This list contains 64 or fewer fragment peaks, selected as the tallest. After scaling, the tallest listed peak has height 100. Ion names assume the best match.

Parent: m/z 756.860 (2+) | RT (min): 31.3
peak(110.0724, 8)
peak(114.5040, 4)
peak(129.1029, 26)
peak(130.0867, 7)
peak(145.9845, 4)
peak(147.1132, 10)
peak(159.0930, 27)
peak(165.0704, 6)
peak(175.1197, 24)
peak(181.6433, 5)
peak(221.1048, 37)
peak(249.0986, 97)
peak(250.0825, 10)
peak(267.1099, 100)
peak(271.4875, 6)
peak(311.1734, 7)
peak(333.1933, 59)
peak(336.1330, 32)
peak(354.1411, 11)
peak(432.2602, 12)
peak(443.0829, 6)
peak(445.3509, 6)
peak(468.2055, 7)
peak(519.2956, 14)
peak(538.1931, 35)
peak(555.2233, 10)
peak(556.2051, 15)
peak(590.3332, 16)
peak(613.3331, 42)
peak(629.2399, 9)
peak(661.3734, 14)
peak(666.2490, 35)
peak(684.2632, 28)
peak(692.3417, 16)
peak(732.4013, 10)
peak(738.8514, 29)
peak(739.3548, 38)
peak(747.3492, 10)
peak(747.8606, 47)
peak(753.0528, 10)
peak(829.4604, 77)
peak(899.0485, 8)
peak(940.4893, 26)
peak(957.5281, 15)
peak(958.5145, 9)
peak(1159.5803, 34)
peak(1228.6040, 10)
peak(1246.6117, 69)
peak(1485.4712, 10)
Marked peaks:
imm H: 110.0724
y1-H2O: 129.1029
y1-NH3: 130.0867
y1: 147.1132
imm W: 159.0930
b2-H2O: 249.0986
b2: 267.1099
int PAAA: 311.1734
y2: 333.1933
b3-H2O: 336.1330
b3: 354.1411
y3: 432.2602
y4: 519.2956
b5-H2O: 538.1931
b5: 556.2051
y5: 590.3332
y6: 661.3734
b6-H2O: 666.2490
b6: 684.2632
y13^2: 692.3417
y7: 732.4013
p-H2O^2: 747.8606
y8: 829.4604
y9-NH3: 940.4893
y9: 957.5281
y11: 1159.5803
y12-H2O: 1228.6040
y12: 1246.6117
Likeliest peptide: EHSSDQPAAASVWK
Estimated probability: 99%
PTMs: none; Molecular formula: C65H97N19O23; Cleavages seen: 12 of 13; Organism: Homo sapiens

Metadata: The sample was obtained from Homo sapiens. The protease used was trypsin. The method of fragmentation was HCD.